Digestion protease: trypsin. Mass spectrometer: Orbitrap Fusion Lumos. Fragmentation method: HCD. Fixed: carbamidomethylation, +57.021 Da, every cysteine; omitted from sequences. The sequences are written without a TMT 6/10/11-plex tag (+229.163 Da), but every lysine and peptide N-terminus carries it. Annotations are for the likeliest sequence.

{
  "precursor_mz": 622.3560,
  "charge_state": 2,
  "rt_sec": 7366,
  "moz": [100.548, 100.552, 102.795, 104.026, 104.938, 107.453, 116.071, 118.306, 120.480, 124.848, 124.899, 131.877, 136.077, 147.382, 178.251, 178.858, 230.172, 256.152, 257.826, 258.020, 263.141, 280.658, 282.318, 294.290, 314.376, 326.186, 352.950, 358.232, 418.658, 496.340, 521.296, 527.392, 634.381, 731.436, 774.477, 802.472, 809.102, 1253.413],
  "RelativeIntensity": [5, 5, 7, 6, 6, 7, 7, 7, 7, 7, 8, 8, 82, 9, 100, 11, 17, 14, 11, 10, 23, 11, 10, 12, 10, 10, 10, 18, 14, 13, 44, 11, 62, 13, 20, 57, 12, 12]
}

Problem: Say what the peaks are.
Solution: Y immonium at 136.077, tag ion at 230.172, b1 at 358.232, b2 at 521.296, b3 at 634.381, b4 at 731.436, a5 at 774.477, b5 at 802.472

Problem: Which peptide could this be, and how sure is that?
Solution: {"QYLPALYF": "high, 95%"}

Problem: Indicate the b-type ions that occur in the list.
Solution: b1, b2, b3, b4 and b5.

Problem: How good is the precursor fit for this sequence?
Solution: The m/z should be 622.3499 in theory, so the error is +9.9 ppm.

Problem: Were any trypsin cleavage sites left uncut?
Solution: The peptide contains none.

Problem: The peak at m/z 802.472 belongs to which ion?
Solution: m/z 802.472 corresponds to b5, i.e. the first 5 residues (QYLPA), charge 1+.